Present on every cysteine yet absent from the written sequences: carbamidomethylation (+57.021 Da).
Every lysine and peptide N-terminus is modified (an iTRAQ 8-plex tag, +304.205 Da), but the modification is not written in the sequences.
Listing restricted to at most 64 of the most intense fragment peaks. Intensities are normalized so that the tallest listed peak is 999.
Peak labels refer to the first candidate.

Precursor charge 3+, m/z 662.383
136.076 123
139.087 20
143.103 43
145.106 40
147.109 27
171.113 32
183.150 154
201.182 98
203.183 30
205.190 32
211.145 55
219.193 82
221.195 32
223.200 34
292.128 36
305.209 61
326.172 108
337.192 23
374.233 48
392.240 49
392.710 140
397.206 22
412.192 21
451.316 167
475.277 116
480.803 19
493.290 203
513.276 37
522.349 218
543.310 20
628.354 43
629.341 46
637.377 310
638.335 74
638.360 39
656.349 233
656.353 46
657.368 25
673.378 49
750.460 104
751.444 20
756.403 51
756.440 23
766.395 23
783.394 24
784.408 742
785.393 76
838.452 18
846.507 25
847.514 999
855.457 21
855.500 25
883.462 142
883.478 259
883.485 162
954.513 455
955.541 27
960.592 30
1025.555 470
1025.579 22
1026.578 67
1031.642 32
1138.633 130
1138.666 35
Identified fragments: y1 +K 451.316, y2 +A 522.349, y3 +D 637.377, y4 +L 750.460, y5 +P 847.514, y6 +L 960.592, y6++ 480.803, y7 +A 1031.642, b1 +S 392.240, b2 +T 493.290, b3 +Y 656.353, b4 +Q 784.408, b5 +V 883.485, b6 +A 954.513, b7 +A 1025.555, b8 +L 1138.633, b2-H2O 475.277, b3-H2O 638.335, b4-H2O 766.395, a3 628.354, int. VA 171.113, int. YQ 292.128, int. PLDA 397.206, imm(Y) 136.076, intact tag 305.209
Peptide call: STYQVAALPLDAK
Chance of being right: 99%
Modifications: only the fixed ones
Share of listed intensity explained: 67%
Cleavages seen: 12 of 12
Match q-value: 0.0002
Residues the ladder does not order: none

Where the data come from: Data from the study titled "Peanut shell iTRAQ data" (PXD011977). In terms of species, the sample is from Arachis hypogaea. Sample details: run type: fraction series; material: shell; extract: high-pH reversed-phase peptide fraction; itraq channels: mixed treatment conditions. Cleavage enzyme: trypsin. Instrument: TripleTOF 5600.